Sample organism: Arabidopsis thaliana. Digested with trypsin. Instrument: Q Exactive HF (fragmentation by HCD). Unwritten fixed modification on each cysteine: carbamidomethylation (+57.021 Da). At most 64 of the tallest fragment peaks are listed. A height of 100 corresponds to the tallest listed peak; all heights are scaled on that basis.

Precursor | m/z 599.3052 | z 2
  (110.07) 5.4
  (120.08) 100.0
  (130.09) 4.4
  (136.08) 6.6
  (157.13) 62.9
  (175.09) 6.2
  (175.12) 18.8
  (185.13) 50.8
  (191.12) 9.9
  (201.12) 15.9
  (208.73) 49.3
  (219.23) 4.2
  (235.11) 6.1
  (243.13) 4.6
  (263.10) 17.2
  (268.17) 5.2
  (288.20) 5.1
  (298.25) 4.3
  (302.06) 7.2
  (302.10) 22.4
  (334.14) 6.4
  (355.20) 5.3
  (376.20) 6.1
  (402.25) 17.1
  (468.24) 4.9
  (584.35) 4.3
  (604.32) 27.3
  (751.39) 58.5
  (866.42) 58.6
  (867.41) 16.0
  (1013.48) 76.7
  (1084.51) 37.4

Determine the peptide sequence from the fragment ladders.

A precursor at m/z 599.3052 with charge 2+ means a neutral mass of 1196.596 Da.

Starting from water plus a proton (19.018), the y series reads from the C-terminus:
y1 175.12: +156.10 = R
y2 288.20: +113.08 = L/I
y3 402.25: +114.05 = N
y? 604.32: +202.07 = possibly A + M, or D + S (order not shown)
y? 751.39: +147.07 = F
y? 866.42: +115.03 = D
y? 1013.48: +147.06 = F
y? 1084.51: +71.03 = A
Gap between the last y ion and the whole peptide (MH+): 113.09 = L/I

These steps get as far as LAFDF[202.07]NLR, leaving the gaps open. L is written for L/I.

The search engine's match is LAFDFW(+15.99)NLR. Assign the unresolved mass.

W(+15.99) accounts for the 202.07 gap (calc. 202.074).
Calculated mass 1196.598 Da; observed 1196.596 Da.

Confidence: probable
Peak identities: y1 = 175.12; y2 = 288.20; y3 = 402.25; y4 = 604.32; y5 = 751.39; y5^2+ = 376.20; y6 = 866.42; y7 = 1013.48; y8 = 1084.51; b2 = 185.13; a2 = 157.13; int. FD-CO = 235.11; int. FD = 263.10; Imm-F = 120.08